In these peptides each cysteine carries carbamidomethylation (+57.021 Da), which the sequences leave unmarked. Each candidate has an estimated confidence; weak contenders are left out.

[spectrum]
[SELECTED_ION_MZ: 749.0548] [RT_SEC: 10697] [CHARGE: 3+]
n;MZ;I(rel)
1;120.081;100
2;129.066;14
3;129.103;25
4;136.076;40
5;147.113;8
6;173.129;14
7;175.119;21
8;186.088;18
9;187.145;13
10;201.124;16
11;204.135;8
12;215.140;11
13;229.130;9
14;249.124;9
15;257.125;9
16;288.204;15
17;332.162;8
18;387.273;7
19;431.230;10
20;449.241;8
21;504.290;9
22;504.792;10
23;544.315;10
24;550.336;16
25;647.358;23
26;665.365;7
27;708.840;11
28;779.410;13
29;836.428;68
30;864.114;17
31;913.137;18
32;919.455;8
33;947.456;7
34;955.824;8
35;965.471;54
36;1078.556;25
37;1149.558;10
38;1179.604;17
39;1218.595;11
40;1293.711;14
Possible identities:
* VTFTIAGNDFTLEGNDYVLR (99%)
Formula: C101H153N25O33 | Calculated mass: 2244.1063 Da | Backbone bonds with an ion: 13 of 19 | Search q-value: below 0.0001 | Source protein: Aspartic protease (CatD, Q7Z1E4) | Residues: 312-331 | Order taken from the database: V1-T2, F3-T4, I5-D9
Identified fragments:
175.12 → y1
288.20 → y2
387.27 → y3
550.34 → y4
665.37 → y5
779.41 → y6
836.43 → y7
965.47 → y8
1078.56 → y9
1179.60 → y10
201.12 → b2
449.24 → b4
919.46 → b9
647.36 → y5-H2O
947.46 → y8-H2O
431.23 → b4-H2O
544.32 → b5-H2O
1149.56 → b11-H2O
173.13 → a2
129.07 → internal AG
187.15 → internal TI-CO
215.14 → internal TI
249.12 → internal TF
120.08 → immonium F
136.08 → immonium Y

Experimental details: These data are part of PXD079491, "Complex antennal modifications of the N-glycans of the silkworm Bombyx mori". The biological source of the sample is Bombyx mori. The sample: extract: HILIC glycopeptide enrichment, trypsin in-solution digest. The peptides come from proteins digested with trypsin. For these measurements the instrument was Q Exactive HF and fragmentation was done by HCD.